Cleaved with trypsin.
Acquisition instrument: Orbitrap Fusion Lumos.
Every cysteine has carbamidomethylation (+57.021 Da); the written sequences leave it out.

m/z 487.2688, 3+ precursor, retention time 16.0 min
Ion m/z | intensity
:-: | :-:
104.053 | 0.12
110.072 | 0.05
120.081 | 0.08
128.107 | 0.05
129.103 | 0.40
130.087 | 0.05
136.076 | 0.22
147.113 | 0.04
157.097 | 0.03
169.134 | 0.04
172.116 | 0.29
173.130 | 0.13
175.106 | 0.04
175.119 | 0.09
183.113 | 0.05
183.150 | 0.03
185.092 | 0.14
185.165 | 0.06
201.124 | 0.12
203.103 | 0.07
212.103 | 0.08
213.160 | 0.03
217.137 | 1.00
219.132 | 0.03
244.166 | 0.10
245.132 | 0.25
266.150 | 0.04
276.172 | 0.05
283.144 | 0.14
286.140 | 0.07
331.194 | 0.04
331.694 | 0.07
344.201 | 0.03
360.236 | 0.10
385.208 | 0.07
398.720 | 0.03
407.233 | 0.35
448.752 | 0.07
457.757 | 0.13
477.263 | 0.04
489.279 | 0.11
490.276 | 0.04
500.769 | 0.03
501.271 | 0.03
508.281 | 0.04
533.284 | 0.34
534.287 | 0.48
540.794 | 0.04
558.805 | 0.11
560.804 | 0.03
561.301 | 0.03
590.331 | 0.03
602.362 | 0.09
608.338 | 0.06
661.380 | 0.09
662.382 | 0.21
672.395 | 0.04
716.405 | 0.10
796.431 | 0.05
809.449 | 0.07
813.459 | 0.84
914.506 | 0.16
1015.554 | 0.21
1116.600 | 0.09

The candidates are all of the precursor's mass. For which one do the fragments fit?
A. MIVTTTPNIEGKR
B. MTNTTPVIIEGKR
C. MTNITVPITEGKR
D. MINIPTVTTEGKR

A, i.e. MIVTTTPNIEGKR. Matched b and y ions by option: 16 for A, 4 for B, 4 for C and 6 for D.

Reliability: 0.99
Assigned peaks: 175.119 y1 | 360.236 y3 | 489.279 y4 | 602.362 y5 | 716.405 y6 | 813.459 y7 | 407.233 y7(2+) | 914.506 y8 | 457.757 y8(2+) | 1015.554 y9 | 508.281 y9(2+) | 1116.600 y10 | 558.805 y10(2+) | 608.338 y11(2+) | 245.132 b2 | 344.201 b3 | 796.431 y7-NH3 | 398.720 y7-NH3(2+) | 448.752 y8-H2O(2+) | 217.137 a2 | 173.130 VT-CO internal | 175.106 TT-CO internal | 183.113 VT-H2O internal | 185.092 TT-H2O internal | 185.165 IV-CO internal | 201.124 VT internal | 203.103 TT internal | 212.103 PN internal | 213.160 IV internal | 104.053 M immonium